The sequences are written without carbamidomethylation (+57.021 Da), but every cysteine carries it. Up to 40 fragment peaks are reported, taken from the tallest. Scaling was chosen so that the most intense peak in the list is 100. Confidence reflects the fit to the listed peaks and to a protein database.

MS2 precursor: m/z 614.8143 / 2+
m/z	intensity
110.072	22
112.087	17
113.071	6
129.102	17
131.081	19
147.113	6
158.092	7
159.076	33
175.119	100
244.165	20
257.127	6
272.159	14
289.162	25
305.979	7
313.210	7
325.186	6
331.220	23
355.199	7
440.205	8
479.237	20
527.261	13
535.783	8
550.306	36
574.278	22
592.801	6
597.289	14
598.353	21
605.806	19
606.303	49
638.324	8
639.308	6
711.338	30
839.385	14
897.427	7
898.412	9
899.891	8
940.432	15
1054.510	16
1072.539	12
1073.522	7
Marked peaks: 110.07 (imm. H); 112.09 (imm. R-NH3); 131.08 (a2); 158.09 (y1-NH3); 159.08 (b2); 175.12 (y1); 244.17 (a3); 272.16 (b3); 313.21 (y2-H2O); 331.22 (y2); 355.20 (b4-H2O); 479.24 (y7²⁺); 527.26 (y8-NH3²⁺); 535.78 (y8²⁺); 574.28 (y4-NH3); 605.81 (precursor-H2O²⁺); 606.30 (precursor-NH3²⁺); 638.32 (b6); 711.34 (y5-NH3); 839.39 (y6-NH3); 898.41 (b8); 940.43 (y7-NH3); 1054.51 (b9)
Matches:
#1 SALTQHMERR	99%
Molecular formula: C49H85N19O16S; Mass error: -0.2 ppm; Intensity explained: 71%; Backbone bonds with an ion: 5 of 9; Taxon: Homo sapiens; Order not fixed by the main ion series: S1-A2, T4-H6, M7-E8

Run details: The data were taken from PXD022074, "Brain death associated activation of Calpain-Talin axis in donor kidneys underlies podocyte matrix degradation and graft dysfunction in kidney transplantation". The sample under study is from Homo sapiens. Recorded for this sample: run type: fraction series; material: kidney cortex biopsy, pooled; fraction: gel slice 14. Protease: trypsin. Which instrument? Q Exactive HF.